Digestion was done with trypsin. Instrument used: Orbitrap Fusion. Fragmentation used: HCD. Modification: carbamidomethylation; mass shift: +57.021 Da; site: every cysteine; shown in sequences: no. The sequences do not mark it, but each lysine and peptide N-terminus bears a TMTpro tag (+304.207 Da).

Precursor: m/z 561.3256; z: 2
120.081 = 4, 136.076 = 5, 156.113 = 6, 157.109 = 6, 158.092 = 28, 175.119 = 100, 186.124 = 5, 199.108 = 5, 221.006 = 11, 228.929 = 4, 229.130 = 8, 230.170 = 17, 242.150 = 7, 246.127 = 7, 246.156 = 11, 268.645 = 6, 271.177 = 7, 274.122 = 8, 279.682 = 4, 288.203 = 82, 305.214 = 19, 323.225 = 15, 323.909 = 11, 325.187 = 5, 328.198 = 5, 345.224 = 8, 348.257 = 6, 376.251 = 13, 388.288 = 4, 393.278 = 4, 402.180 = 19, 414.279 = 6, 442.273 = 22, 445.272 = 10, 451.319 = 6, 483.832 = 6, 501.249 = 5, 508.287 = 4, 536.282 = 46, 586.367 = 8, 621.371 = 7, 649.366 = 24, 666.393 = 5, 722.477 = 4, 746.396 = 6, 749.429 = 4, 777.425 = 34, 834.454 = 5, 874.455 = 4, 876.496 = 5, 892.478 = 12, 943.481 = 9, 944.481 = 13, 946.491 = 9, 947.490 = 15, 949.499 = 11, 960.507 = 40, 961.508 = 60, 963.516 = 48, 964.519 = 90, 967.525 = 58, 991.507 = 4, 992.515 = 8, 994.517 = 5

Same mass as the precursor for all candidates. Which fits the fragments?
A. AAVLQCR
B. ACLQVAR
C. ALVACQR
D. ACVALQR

Candidate B.

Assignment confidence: firm
Peaks accounted for: y1-18 (157.109), y1-17 (158.092), y1 (175.119), y2-17 (229.130), y2 (246.156), whole tag (305.214), y3-17 (328.198), y3 (345.224), a1 (348.257), b1 (376.251), int CLQ (402.180), int CLQV (501.249), a2 (508.287), b2 (536.282), y5 (586.367), a3 (621.371), b3 (649.366), y6 (746.396), a4 (749.429), b4 (777.425), b5 (876.496)